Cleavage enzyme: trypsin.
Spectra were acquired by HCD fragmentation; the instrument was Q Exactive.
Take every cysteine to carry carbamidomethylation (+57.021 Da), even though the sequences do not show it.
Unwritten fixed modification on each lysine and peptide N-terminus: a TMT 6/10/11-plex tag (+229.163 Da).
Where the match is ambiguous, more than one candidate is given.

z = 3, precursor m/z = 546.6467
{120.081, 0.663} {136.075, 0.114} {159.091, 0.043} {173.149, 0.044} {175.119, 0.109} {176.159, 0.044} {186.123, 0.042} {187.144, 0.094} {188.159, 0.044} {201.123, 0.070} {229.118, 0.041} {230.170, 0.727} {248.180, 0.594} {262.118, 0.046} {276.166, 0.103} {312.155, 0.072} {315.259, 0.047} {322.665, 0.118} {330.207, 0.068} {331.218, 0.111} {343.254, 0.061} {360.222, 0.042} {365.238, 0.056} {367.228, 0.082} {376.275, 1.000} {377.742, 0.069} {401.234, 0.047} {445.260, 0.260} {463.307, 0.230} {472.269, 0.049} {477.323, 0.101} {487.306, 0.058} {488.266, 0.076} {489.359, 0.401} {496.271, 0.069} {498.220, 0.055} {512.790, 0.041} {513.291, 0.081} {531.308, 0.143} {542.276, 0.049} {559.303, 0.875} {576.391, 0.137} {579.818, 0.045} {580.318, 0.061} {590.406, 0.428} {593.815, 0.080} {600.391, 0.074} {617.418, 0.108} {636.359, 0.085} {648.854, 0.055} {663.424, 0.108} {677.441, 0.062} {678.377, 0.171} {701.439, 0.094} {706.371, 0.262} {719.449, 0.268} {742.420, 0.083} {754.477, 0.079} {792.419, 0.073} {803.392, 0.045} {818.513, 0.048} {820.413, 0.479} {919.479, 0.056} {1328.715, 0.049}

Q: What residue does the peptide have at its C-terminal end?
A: Lysine, K.

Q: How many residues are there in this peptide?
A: 10 residues long.

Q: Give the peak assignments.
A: 376.275 y1, 489.359 y2, 590.406 y3, 719.449 y4, 818.513 y5, 331.218 b1, 445.260 b2, 559.303 b3, 706.371 b4, 820.413 b5, 919.479 b6, 701.439 y4-H2O, 542.276 b3-NH3, 803.392 b5-NH3, 531.308 a3, 678.377 a4, 792.419 a5, 201.123 int(VE-CO), 229.118 int(VE), 262.118 int(NF), 120.081 imm F, 230.170 tag ion

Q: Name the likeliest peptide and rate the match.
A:
* TNNFNVETLK (prob. 0.99)

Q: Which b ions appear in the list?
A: b1, b2, b3, b4, b5 and b6.

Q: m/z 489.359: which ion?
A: m/z 489.359 is identified as y2, representing the last 2 residues (LK), charge 1+.

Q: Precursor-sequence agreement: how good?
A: We calculate m/z 546.6469, so the error is -0.5 ppm.

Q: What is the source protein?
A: Glycogen [starch] synthase, muscle (GYS1, P13807), residues 372 to 381; it is shared, with other genes numbering 1.